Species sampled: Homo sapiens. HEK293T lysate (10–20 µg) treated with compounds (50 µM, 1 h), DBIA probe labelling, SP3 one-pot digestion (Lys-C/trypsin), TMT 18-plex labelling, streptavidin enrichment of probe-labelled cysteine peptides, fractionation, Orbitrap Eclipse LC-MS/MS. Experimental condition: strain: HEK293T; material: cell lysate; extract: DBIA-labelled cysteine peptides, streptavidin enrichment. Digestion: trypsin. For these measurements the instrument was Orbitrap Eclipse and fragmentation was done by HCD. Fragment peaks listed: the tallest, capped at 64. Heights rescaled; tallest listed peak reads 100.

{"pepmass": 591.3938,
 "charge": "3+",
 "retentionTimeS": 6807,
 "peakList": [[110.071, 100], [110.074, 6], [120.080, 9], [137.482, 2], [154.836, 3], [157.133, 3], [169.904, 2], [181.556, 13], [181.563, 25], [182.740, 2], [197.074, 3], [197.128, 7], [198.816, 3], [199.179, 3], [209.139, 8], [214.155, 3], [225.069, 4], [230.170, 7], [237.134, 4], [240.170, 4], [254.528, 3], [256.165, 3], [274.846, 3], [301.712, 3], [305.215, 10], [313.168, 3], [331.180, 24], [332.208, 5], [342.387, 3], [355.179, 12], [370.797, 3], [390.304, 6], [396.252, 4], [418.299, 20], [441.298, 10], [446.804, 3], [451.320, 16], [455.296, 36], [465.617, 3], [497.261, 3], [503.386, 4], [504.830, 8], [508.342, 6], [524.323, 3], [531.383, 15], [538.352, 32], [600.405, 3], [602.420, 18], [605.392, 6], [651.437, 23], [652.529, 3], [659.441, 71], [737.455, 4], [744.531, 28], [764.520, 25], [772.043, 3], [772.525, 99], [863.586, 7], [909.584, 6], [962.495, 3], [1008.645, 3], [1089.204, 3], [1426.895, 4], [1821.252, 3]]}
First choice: (tmtpro)-LLAGLHVLLSK(tmtpro) (prob. 99%)
Modifications: a TMTpro tag on the N-terminus and a TMTpro tag on K11
Elemental formula: C71[13C]14H148N16[15N]4O19
Cleavages seen: 10 of 10
Observed mass: 1771.160 Da
Peak assignments: 110.071 (H immonium); 209.139 (HV-CO internal); 237.134 (HV internal); 305.215 (intact tag); 390.304 (a1); 418.299 (b1); 451.320 (y1); 455.296 (b6 2+); 503.386 (a2); 504.830 (b7 2+); 531.383 (b2); 538.352 (y2); 602.420 (b3); 651.437 (y3); 659.441 (b4); 744.531 (a5); 764.520 (y4); 772.525 (b5); 863.586 (y5); 909.584 (b6); 1008.645 (b7)